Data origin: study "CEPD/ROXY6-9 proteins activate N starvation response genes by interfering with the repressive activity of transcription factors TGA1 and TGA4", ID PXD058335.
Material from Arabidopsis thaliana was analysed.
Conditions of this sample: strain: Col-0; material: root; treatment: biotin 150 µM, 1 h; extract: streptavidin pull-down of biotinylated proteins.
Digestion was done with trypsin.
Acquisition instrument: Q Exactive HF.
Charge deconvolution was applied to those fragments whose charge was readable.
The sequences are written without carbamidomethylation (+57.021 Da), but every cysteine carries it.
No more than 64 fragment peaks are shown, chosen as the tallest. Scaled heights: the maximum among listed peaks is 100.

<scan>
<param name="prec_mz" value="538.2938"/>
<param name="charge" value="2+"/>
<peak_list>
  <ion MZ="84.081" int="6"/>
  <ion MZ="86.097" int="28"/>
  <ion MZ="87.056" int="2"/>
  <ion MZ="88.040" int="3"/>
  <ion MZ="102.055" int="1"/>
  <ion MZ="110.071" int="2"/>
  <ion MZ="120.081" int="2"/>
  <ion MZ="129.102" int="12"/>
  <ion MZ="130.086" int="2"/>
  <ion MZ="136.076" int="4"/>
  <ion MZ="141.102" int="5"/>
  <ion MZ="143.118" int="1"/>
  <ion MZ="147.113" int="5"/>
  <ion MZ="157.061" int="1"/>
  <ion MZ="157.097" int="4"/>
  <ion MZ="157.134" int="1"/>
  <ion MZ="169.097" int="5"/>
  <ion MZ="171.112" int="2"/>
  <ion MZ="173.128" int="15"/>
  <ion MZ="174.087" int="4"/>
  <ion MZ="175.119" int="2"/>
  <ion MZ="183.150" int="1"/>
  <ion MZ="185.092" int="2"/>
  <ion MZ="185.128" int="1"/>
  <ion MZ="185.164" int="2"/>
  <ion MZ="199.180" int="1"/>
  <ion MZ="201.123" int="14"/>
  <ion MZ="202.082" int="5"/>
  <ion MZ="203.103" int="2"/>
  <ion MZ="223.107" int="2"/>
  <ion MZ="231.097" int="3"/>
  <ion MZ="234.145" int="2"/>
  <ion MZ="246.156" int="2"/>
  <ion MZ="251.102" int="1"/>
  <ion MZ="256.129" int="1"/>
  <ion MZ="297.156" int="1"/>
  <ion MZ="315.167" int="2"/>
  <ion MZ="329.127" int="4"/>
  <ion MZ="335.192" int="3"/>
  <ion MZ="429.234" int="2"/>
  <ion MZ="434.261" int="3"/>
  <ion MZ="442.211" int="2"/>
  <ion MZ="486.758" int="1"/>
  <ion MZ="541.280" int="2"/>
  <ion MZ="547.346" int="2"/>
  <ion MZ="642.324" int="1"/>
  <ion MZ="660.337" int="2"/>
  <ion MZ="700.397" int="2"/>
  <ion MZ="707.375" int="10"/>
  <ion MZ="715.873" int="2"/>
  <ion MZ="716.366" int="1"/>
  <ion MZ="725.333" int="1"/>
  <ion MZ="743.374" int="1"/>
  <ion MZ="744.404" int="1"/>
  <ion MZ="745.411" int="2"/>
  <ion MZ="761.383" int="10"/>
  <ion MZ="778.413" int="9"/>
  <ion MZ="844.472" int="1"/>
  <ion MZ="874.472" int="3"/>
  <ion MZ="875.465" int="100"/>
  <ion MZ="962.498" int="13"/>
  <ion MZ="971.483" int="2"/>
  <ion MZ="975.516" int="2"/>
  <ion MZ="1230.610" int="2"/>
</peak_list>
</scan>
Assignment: ISPACIVTSK
ID confidence: 0.99
Mods: only the fixed ones
Theoretical neutral mass: 1074.5743 Da
Share of listed intensity explained: 78%
Bond coverage: 9 of 9
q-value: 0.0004
Observed mass: 1074.573 Da
Residues whose order the peaks leave open: none
Ions assigned: {"Imm-K-NH3": 84.08, "Imm-L/I": 86.10, "y_1-H2O": 129.10, "y_1-NH3": 130.09, "internal PA-CO": 141.10, "y_1": 147.11, "internal SP-CO": 157.10, "internal PA": 169.10, "a_2": 173.13, "internal SP": 185.09, "b_2": 201.12, "y_2": 234.15, "internal SPA": 256.13, "internal PAC": 329.13, "y_3": 335.19, "y_8-H2O^2": 429.23, "y_4": 434.26, "internal PACI": 442.21, "internal PACIV": 541.28, "y_5": 547.35, "b_6": 642.32, "y_6": 707.38, "y_7-NH3": 761.38, "y_7": 778.41, "y_8": 875.47, "y_9": 962.50}